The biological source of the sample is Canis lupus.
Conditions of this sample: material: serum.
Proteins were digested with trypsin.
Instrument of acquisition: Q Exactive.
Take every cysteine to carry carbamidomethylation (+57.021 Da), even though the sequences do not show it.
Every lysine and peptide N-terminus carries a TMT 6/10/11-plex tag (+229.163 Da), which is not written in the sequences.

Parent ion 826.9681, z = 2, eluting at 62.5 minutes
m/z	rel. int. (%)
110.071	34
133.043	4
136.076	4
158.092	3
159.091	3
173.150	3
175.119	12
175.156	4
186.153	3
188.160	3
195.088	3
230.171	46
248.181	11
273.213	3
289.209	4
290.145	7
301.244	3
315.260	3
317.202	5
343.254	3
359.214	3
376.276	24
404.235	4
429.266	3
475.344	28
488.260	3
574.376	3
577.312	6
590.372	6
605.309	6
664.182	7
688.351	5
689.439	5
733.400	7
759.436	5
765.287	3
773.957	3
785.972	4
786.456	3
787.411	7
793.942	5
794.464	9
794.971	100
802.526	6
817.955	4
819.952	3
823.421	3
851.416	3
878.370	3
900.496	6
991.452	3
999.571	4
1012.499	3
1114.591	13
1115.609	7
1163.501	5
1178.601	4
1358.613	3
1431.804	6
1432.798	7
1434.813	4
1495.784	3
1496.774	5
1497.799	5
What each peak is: 376.28 -> y1, 475.34 -> y2, 590.37 -> y3, 689.44 -> y4, 802.53 -> y5, 317.20 -> b1, 404.24 -> b2, 605.31 -> b4, 851.42 -> b6, 1178.60 -> b9, 688.35 -> b5-64, 787.41 -> b6-64, 900.50 -> b7-64, 999.57 -> b8-64, 1114.59 -> b9-64, 289.21 -> a1, 577.31 -> a4, 823.42 -> a6, 794.97 -> precursor-64^2+, 230.17 -> cleaved tag
Best match: SSSNM[Oxidation]VIVDVK
Assignment confidence: 99%
Mass error: -0.2 ppm
Matched intensity: 56%
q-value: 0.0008
Precursor neutral mass: 1651.922 Da
Residues the ladder does not order: S3-N4, M5-V6